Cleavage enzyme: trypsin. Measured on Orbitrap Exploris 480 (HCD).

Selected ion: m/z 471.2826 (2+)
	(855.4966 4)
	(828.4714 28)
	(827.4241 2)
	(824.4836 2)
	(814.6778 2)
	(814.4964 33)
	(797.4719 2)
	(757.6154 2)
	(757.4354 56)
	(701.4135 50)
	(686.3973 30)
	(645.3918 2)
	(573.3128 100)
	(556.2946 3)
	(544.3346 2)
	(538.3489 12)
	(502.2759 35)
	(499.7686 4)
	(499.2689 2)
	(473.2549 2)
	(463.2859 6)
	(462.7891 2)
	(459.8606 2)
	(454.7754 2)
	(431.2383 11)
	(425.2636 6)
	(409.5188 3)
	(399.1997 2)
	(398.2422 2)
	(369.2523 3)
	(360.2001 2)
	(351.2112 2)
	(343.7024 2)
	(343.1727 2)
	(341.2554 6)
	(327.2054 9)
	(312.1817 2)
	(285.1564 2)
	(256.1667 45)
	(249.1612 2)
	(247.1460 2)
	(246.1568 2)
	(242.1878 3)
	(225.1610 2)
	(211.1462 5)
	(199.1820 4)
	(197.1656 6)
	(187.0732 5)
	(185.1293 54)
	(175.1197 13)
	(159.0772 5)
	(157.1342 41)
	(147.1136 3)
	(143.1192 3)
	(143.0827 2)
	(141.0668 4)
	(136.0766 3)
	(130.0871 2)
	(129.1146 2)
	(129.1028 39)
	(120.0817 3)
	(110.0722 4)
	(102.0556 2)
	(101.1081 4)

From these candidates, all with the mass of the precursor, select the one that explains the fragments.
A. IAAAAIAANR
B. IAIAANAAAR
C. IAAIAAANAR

Which one? C, IAAIAAANAR.

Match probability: 0.99
Assigned peaks:
129.1146: imm. R
143.0827: internal-AA
157.1342: a2
175.1197: y1
185.1293: b2
246.1568: y2
256.1667: b3
327.2054: internal-AAIA
341.2554: a4
343.1727: y3-NH3
343.7024: y7^2+
360.2001: y3
369.2523: b4
431.2383: y4
502.2759: y5
573.3128: y6
686.3973: y7
757.4354: y8
828.4714: y9
Likely co-fragmented peptide: KLYLIHR, 2+, precursor 471.80. Ions: b2 242.1878, y2 312.1817, y3 425.2636, y4 538.3489, y5 701.4135, y6 814.4964